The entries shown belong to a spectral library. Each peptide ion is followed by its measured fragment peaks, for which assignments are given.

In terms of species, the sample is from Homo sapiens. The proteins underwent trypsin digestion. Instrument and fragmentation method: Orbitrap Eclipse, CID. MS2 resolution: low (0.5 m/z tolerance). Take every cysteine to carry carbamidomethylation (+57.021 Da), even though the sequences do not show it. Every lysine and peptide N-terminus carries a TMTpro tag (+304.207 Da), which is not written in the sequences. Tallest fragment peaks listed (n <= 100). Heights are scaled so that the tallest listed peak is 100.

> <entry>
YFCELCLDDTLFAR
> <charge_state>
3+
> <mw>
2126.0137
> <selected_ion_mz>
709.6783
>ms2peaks
246.18=8 y2,
324.11=7,
362.26=22,
393.22=34 y3,
426.84=14,
451.36=12,
452.34=12,
483.43=7,
503.24=8,
506.39=12 y4,
509.32=29,
517.53=8,
531.58=10,
539.66=10,
540.44=7,
543.83=18,
555.56=24,
556.40=13,
566.34=7,
567.58=9,
568.35=21,
589.38=36 b6^2 or y5-H2O,
596.00=50,
600.20=30,
601.01=11,
603.73=100,
604.50=48,
607.47=11 y5,
612.44=12 y10^2,
624.38=15,
634.51=11,
635.46=10,
636.60=13,
639.79=19,
640.48=12,
643.92=73,
645.25=32,
646.12=86 b7^2,
647.65=19,
651.08=10,
652.09=7,
653.02=39,
659.03=17,
660.22=79,
661.27=9,
665.54=8,
674.44=7,
676.57=12,
681.43=9,
683.51=14,
686.80=10,
691.49=28,
692.48=28,
695.65=9,
697.83=9,
700.52=17,
722.39=9 y6,
741.03=44,
742.08=7,
761.44=10,
769.56=13,
802.55=21,
811.48=41 b10^2,
819.36=8,
826.28=15,
837.46=39 y7,
838.56=18 y7 M+1,
848.49=18,
849.42=8,
859.02=96 b11-H2O^2,
863.39=10,
867.96=38 b11^2,
891.66=11,
904.46=27 b4,
919.45=16,
920.48=8,
932.59=8,
941.36=41 b12^2,
942.00=23,
948.48=10,
950.46=19 y8,
951.52=8 y8 M+1,
965.53=9,
966.55=13,
967.54=8,
976.83=25,
977.55=18,
983.32=7,
984.19=15,
985.22=23,
986.29=34,
987.17=14,
1004.53=10,
1005.51=13,
1017.48=20 b5,
1048.54=10,
1093.66=13,
1094.62=24,
1110.55=19 y9,
1191.56=10
//
Confidence: 99%

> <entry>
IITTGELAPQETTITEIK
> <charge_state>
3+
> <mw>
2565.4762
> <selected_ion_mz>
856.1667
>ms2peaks
451.35=55 y1,
452.29=14 y1 M+1,
517.05=7,
552.54=8 b8^2,
554.70=5,
564.39=64 y2,
565.40=26 y2 M+1,
566.34=6,
596.39=7,
614.37=7,
652.49=5,
661.07=9,
676.49=12 y3-NH3,
685.61=10,
686.35=5,
693.46=18 y3,
694.50=5 y3 M+1,
710.57=8,
724.24=6,
729.73=12 b11^2,
730.67=6,
732.73=35 y10^2,
733.56=10,
742.51=33,
743.54=7,
753.60=6,
754.54=5,
764.52=7,
768.35=6,
771.49=7,
774.69=12,
775.46=10,
779.76=8,
780.64=8,
794.55=42 y4,
795.53=23 y4 M+1,
796.46=5,
799.70=8,
801.69=5,
802.51=5,
805.65=5,
806.71=5,
812.73=18,
813.45=8,
814.31=5,
816.21=9,
821.23=7,
822.12=27,
823.22=5,
824.53=45 y12^2,
826.34=6,
828.29=5,
830.60=6,
832.60=5,
835.69=16,
838.66=13,
839.50=7,
843.68=5,
844.69=7,
847.67=6,
869.75=5,
878.36=100,
879.17=30,
882.40=6,
886.34=6,
887.38=22 b14^2,
888.15=8,
889.38=7,
900.42=15,
907.71=7 y5,
908.69=5,
916.67=5,
920.47=5,
928.89=17,
929.62=5,
938.02=32 b15^2,
947.95=5,
953.52=6,
954.60=7,
984.21=5,
985.56=6,
986.37=6,
992.42=7,
993.42=57,
994.16=39,
1002.27=14 b16^2,
1006.15=5,
1008.55=5 y6,
1014.51=7,
1032.62=13 b7,
1033.65=10 b7 M+1,
1050.22=5,
1058.98=56 b17^2,
1059.71=38,
1084.73=7,
1103.70=48 b8,
1104.68=45,
1105.59=15,
1207.04=7,
1374.39=5
//
Confidence: 99%

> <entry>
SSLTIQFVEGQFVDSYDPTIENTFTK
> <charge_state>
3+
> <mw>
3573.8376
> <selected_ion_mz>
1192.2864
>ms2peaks
451.31=20 y1,
552.35=25 y2,
591.04=32 b8^2,
677.91=49 y9^2,
693.47=14 b4,
694.40=25,
699.40=15 y3,
800.37=18 y4,
806.52=29 b5,
807.54=34,
821.68=100 b12^2,
822.56=23,
860.62=20 y12^2,
871.10=71 b13^2,
888.31=17,
904.02=15,
914.55=41 y5,
918.17=29 y13^2,
928.72=15 b14^2,
934.53=24 b6,
935.60=19,
963.69=17,
972.32=19 b15^2,
988.61=16,
1025.62=14 y6-H2O,
1040.91=23,
1041.53=29,
1042.54=23,
1043.57=83 y6,
1044.65=69 y6 M+1,
1054.22=18,
1067.48=16,
1068.64=18,
1079.52=18,
1081.60=30 b7,
1084.28=17,
1092.56=25,
1093.51=13,
1116.29=18,
1117.89=16,
1118.77=17,
1124.68=21,
1126.75=16,
1133.38=25,
1134.35=31,
1135.12=17,
1136.10=15,
1143.71=13,
1144.57=15,
1145.70=17,
1146.72=14,
1148.75=25,
1153.19=50,
1156.84=24,
1157.65=15,
1159.14=33,
1166.28=17,
1172.39=14,
1174.54=31,
1180.68=20 b8,
1242.18=14,
1244.02=14,
1246.74=14,
1248.37=13,
1255.68=15,
1257.90=42 b20-H2O^2 or y8,
1258.72=26,
1264.17=14,
1309.74=46 b9,
1310.80=25 b9 M+1,
1321.01=16,
1322.25=21 b21-H2O^2,
1352.79=18,
1354.80=80 y9,
1355.79=57 y9 M+1,
1356.72=16,
1357.75=17,
1358.71=20,
1366.90=19 b10,
1416.08=21,
1438.98=39 b23^2,
1451.87=14,
1469.81=89 y10,
1470.78=37 y10 M+1,
1471.92=22,
1480.89=32,
1494.87=43 b11,
1495.71=17 b11 M+1,
1503.93=15,
1512.91=14,
1553.86=22 b25-H2O^2,
1556.58=15,
1627.66=25,
1642.16=18,
1643.54=14,
1740.99=24 b13,
1742.13=20 b13 M+1,
1806.84=19,
1807.99=17,
1834.85=14 y13
//
Confidence: 99%

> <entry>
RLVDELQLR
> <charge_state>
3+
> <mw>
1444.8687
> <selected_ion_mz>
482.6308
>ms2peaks
175.07=7 y1,
231.21=5 b1^2,
271.22=2 y2-NH3,
288.21=3 y2,
314.74=2,
323.32=4,
328.77=2,
335.33=7,
337.27=4 b3^2,
346.03=7,
355.89=3,
358.86=4,
377.92=2,
384.67=1,
386.39=2,
391.78=1,
394.68=86 b4^2,
395.29=21,
396.41=1,
399.35=1,
416.20=7 y3,
417.37=2 y3 M+1,
439.03=1,
441.00=1,
442.27=5,
444.31=4,
445.32=4,
449.36=3,
450.57=2,
451.35=4,
459.31=25 b5^2,
461.04=2,
462.55=3,
464.50=2,
465.55=2,
468.09=3,
468.72=4,
470.02=2,
471.14=2,
473.53=3,
476.72=7,
502.01=2,
513.45=2,
515.75=9 b6^2,
516.37=3,
524.42=4,
529.38=20 y4,
530.40=4 y4 M+1,
535.65=2,
549.41=3,
555.38=1,
557.38=12 b2-NH3,
558.35=4 b2-NH3 M+1,
564.22=1,
565.95=6,
570.94=5,
576.03=2,
579.81=44 b7^2,
580.41=16,
588.54=2,
609.05=4,
614.05=4,
616.09=1,
622.51=4,
627.64=6,
628.39=4,
629.36=2,
631.38=2,
632.42=2,
633.46=3,
634.55=6,
635.72=5,
636.55=31 b8^2,
637.56=6,
640.48=3,
641.34=1,
643.17=43,
644.11=47,
645.17=77,
646.13=100,
646.98=16,
656.50=5 b3-NH3,
657.70=13,
658.46=73 y5,
659.53=25 y5 M+1,
660.53=15,
661.44=2,
664.36=5,
755.40=2 y6-H2O,
756.42=2,
771.47=2 b4-NH3,
773.45=15 y6,
774.39=4 y6 M+1,
777.45=2,
872.54=3 y7,
891.43=2,
900.54=1,
985.60=3 y8,
986.60=2 y8 M+1,
1158.66=1 b7
//
Confidence: 99%